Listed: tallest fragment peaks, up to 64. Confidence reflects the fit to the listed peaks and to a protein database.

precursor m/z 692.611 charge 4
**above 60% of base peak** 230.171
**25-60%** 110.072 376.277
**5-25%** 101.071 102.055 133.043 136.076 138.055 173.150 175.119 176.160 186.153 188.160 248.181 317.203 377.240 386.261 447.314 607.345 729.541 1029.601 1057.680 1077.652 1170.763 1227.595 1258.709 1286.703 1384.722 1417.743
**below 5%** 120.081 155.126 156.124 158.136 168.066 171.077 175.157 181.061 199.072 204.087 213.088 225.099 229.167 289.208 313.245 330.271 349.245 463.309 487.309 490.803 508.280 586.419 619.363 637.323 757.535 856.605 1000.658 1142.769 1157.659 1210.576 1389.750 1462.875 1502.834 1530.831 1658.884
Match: [TMT6plex]-SPEEK[TMT6plex]QEMLQTEGSQC[Carbamidomethyl]AK[TMT6plex]
Reliability: 0.99
Modified residues: a TMT 6/10/11-plex tag on the N-terminus, a TMT 6/10/11-plex tag on K5, carbamidomethylation on C16 and a TMT 6/10/11-plex tag on K18
Elemental formula: C107[13C]12H198N27[15N]3O40S2
Theoretical neutral mass: 2766.4137 Da
Share of listed intensity explained: 48%
Bond coverage: 10 of 17
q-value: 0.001
Source protein: V-type proton ATPase subunit H (ATP6V1H, Q9UI12)
Position in protein: 58-75
Measured neutral mass: 2766.415 Da
Explained peaks:
  230.171 intact tag
  376.277 y1
  1286.703 b7
  447.314 y2
  1417.743 b8
  102.055 imm. E
  607.345 y3
  101.071 imm. Q
  1029.601 b5
  386.261 a2
  1258.709 a7
  317.203 b1
  133.043 imm. C(cam)
  1157.659 b6
  1530.831 b9
  1389.750 a8
  1658.884 b10
  1502.834 a9
  289.208 a1

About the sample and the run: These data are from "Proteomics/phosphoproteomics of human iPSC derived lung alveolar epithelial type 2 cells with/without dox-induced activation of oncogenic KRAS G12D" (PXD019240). Sample source (organism): Homo sapiens. Conditions of this sample: strain: iPSC line with NKX2-1 GFP and SFTPC tdTomato reporters; material: iPSC-derived alveolar epithelial type 2 cells; genotype: doxycycline-inducible KRAS G12D in AAVS1; extract: whole proteome; tmt mix: doxycycline vs vehicle. The proteins were cleaved with trypsin. Data were collected on Q Exactive HF-X. Charge deconvolution was applied to those fragments whose charge was readable.